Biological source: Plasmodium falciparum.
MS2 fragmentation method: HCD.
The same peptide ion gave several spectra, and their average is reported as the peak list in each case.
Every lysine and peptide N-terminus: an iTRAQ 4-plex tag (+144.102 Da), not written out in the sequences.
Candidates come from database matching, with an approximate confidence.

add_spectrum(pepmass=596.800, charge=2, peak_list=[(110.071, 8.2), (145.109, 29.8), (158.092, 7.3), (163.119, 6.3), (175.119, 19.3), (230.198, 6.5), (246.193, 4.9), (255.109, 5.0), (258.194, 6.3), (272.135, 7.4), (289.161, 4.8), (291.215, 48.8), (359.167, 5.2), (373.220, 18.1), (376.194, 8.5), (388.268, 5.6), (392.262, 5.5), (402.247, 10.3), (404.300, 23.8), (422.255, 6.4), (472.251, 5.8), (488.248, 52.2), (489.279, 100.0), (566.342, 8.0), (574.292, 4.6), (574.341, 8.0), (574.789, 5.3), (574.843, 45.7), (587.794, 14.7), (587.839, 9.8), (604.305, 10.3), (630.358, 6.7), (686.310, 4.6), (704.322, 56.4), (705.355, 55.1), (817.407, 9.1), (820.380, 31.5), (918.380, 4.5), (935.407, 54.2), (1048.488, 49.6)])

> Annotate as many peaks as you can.
175.12 y1 | 289.16 y2 | 376.19 y3 | 489.28 y4 | 604.31 y5 | 705.36 y6 | 820.38 y7 | 935.41 y8 | 258.19 b1 | 373.22 b2 | 488.25 b3 | 704.32 b5 | 817.41 b6 | 158.09 y1-NH3 | 272.14 y2-NH3 | 359.17 y3-NH3 | 472.25 y4-NH3 | 918.38 y8-NH3 | 686.31 b5-H2O | 230.20 a1 | 587.79 p-H2O^2+ | 145.11 whole tag

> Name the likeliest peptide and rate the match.
IDDTDLSNR
How sure: 99%

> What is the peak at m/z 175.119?
Ion y1 is the peak at m/z 175.119: the last residue (R), charge 1+.

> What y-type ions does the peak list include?
y1, y2, y3, y4, y5, y6, y7 and y8.